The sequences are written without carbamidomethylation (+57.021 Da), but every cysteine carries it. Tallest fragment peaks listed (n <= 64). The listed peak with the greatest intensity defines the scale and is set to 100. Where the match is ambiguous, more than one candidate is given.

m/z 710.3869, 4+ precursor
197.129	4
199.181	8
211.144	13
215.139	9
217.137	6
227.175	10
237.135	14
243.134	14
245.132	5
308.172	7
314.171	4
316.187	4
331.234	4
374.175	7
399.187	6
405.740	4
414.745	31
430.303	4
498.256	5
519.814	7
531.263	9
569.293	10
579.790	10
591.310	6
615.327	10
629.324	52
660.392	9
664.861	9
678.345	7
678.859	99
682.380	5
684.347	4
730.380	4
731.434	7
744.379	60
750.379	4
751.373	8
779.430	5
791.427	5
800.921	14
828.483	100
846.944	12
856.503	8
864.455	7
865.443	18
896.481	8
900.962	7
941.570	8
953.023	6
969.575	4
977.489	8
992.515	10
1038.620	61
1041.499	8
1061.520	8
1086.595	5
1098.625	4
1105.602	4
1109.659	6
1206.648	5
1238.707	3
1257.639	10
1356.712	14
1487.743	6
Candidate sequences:
#1 VHAMTVIGHDPVVMLEAPLPATEVALK [0.99]
Calculated monoisotopic mass: 2837.5183 Da | Error: +0.1 ppm | Matched intensity: 79% | Bonds covered: 16 of 26 | From protein: Acetyl-CoA C-acyltransferase (H16_B0759, Q0K368) | Location: 274-300 | Protein's organism: Cupriavidus necator
Interpreted peaks: 197.129 [internal PV], 211.144 [internal PL], 215.139 [internal LE-CO], 217.137 [internal ML-CO], 237.135 [b2+], 243.134 [internal LE], 245.132 [internal ML], 308.172 [b3+], 314.171 [internal LEA], 331.234 [y3+], 374.175 [internal MLE], 399.187 [internal PATE], 405.740 [y8-H2O++], 414.745 [y8++], 430.303 [y4+], 498.256 [internal PATEV], 519.814 [y10++], 531.263 [b10++], 569.293 [internal PATEVA], 579.790 [b11++], 629.324 [b12++], 660.392 [y6+], 678.859 [b13++], 731.434 [y7+], 744.379 [b14++], 791.427 [b8-H2O+], 800.921 [b15++], 828.483 [y8+], 865.443 [b16++], 900.962 [b17++], 941.570 [y9+], 1038.620 [y10+], 1061.520 [b10+], 1109.659 [y11+], 1238.707 [y12+], 1257.639 [b12+], 1356.712 [b13+], 1487.743 [b14+]

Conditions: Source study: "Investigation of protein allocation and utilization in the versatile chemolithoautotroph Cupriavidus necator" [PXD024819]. Organism of origin: Cupriavidus necator H16. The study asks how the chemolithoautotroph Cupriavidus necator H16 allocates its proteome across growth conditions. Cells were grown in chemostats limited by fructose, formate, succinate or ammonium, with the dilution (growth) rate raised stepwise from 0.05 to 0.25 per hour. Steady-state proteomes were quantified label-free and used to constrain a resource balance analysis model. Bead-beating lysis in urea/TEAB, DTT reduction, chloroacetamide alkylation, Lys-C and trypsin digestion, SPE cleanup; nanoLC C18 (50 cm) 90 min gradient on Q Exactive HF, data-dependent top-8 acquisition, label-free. The sample: strain: H16 (DSM 428); genome: GCA_000009285.2; material: whole cells; setting: chemostat steady state; medium: minimal medium, ammonium limitation (fructose carbon source); dilution rate: 0.25 per hour. Protease: trypsin. Acquisition: HCD on Q Exactive HF.